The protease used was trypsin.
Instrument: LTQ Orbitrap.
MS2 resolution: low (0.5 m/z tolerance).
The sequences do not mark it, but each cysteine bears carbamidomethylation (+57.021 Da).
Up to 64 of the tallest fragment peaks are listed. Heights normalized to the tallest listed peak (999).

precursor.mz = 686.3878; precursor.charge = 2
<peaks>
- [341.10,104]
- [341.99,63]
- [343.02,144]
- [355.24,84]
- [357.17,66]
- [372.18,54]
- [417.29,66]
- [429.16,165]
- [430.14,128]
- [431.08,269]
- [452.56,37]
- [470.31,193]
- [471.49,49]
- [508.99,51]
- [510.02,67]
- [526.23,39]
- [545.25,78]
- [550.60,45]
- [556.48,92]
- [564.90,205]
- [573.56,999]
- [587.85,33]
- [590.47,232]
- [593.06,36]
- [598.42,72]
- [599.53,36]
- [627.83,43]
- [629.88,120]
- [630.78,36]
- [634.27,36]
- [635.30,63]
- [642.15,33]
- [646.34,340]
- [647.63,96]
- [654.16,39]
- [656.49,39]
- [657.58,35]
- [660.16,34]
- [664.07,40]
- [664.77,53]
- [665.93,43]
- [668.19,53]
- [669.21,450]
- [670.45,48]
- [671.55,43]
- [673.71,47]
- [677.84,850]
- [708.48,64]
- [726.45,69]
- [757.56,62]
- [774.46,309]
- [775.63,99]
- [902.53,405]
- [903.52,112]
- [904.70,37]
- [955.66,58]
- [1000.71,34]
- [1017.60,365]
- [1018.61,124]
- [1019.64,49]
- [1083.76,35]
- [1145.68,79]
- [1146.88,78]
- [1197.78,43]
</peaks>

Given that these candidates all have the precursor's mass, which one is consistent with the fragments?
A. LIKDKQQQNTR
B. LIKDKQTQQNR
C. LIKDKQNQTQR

(B)
Matching the b and y ions to the spectrum gives 14 for A, 18 for B and 14 for C.

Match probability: 99%
Peaks accounted for: 573.56 y(9)++, 677.84 prec-H2O++, 902.53 y(7), 1017.60 y(8), 646.34 y(5), 774.46 y(6), 590.47 b(10)-H2O++, 470.31 b(4), 1018.61 y(8) isotope, 629.88 y(10)++, 903.52 y(7) isotope, 775.63 y(6) isotope, 355.24 b(3), 1145.68 y(9), 545.25 y(4), 598.42 b(5), 726.45 b(6), 417.29 y(3), 708.48 b(6)-H2O, 955.66 b(8), 471.49 b(4) isotope, 1197.78 b(10), 599.53 b(5) isotope, 1083.76 b(9)